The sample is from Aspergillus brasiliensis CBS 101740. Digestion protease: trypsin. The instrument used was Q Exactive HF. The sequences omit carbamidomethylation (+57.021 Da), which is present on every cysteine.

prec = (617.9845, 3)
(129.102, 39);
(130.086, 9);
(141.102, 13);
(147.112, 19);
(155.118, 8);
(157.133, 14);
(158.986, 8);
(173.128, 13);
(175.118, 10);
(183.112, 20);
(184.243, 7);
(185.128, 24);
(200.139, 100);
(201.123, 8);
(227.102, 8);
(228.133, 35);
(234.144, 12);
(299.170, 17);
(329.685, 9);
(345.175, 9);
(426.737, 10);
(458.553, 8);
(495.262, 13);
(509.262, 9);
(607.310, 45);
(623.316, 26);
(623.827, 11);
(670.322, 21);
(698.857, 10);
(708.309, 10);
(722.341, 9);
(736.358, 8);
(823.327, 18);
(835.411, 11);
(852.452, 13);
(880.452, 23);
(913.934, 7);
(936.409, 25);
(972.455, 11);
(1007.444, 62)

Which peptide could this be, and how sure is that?
1. LNGDRNPLHIDPEFSK: 99%

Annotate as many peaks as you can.
y1-H2O = 129.102, y1-NH3 = 130.086, y1 = 147.112, a2 = 200.139, internal PE = 227.102, b2 = 228.133, y2 = 234.144, b9++ = 509.262, y5 = 607.310, b11++ = 623.316, b6 = 670.322, y6 = 722.341, b13++ = 736.358, y7 = 835.411, b8 = 880.452, y8 = 972.455

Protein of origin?
Peroxisomal hydratase-dehydrogenase-epimerase (ASPBRDRAFT_36029, A0A1L9UYQ0), residues 800 to 815.

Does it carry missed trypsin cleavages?
The chain stayed uncut after R5, which makes 1.

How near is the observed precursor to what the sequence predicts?
theoretical_mz=617.9831; error=+2.2 ppm.

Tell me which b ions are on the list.
b2, b6, b8, b9, b11 and b13.